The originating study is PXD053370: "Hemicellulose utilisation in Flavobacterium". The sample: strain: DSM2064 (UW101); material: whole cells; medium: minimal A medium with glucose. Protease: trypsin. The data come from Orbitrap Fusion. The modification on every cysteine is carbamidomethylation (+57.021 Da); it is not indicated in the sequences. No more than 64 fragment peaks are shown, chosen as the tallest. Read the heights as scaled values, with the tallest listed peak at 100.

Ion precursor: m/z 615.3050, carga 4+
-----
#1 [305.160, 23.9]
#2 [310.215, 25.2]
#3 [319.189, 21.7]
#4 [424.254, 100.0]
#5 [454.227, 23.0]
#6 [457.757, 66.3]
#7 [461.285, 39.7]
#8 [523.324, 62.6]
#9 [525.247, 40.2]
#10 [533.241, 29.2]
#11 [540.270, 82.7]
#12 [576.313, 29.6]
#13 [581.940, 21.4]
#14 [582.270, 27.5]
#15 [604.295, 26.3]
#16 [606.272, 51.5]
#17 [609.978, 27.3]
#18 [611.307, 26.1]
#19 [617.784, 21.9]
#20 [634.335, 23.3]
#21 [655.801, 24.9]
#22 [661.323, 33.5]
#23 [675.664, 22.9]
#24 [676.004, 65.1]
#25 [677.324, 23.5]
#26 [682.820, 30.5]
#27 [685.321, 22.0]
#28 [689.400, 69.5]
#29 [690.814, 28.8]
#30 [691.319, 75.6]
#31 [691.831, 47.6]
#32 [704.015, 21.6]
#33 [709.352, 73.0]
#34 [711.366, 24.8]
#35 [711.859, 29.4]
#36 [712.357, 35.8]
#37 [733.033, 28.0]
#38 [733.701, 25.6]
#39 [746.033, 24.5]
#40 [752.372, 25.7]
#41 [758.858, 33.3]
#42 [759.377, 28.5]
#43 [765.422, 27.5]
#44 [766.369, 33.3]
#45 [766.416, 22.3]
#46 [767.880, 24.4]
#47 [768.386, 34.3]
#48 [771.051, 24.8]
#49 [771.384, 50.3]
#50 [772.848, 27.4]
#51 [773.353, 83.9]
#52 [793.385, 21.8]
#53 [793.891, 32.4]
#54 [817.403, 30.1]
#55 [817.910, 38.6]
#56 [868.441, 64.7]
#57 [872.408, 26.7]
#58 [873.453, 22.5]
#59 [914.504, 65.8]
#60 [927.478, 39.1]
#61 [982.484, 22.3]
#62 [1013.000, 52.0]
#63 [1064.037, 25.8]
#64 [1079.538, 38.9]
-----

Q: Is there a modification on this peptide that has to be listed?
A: The answer is no.

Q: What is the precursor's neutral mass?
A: 2457.191 Da; that is (m/z − 1.00728) times 4.

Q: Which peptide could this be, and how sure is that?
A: {"FGGATGNFNAHHVAYPQIDWKK": 0.99}

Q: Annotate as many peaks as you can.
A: internal-PQID 454.227, y(7) 2+ 457.757, y(3) 461.285, y(4) 576.313, b(12) 2+ 606.272, b(13) 2+ 655.801, y(17) 3+ 675.664, b(14)-NH3 2+ 682.820, y(5) 689.400, b(14) 2+ 691.319, y(18) 3+ 709.352, y(19) 3+ 733.033, y(21) 3+ 771.051, y(21) 3+ isotope 771.384, b(15) 2+ 772.848, y(7) 914.504, y(15) 2+ 927.478, y(17) 2+ 1013.000

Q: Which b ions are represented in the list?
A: b12, b13, b14 and b15.

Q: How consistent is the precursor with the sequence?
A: The calculated m/z equals 615.3067; accordingly, the error equals -2.8 ppm.